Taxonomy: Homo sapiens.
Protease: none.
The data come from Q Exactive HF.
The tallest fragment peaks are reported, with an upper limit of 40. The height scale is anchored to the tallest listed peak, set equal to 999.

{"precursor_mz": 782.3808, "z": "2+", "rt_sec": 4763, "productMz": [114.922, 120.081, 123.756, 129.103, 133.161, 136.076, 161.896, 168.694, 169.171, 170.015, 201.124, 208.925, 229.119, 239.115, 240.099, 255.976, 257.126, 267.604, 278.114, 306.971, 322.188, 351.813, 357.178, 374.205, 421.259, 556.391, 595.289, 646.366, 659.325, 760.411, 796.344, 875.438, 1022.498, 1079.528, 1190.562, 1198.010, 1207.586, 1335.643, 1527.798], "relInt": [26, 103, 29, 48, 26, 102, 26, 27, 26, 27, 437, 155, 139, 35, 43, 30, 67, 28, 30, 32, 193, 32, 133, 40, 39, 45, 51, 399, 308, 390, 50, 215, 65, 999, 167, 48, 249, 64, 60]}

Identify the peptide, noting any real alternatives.
1. DIQQGFDNPQVRF (high, 99%)

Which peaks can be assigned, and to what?
* 1079.528 = y9+
* 201.124 = a2+
* 646.366 = y5+
* 760.411 = y6+
* 659.325 = y11-H2O++
* 1207.586 = y10+
* 875.438 = y7+
* 322.188 = y2+
* 1190.562 = y10-NH3+
* 229.119 = b2+
* 357.178 = b3+
* 120.081 = immonium F
* 257.126 = int(QQ)
* 1022.498 = y8+
* 1335.643 = y11+
* 595.289 = y10-H2O++
* 421.259 = y3+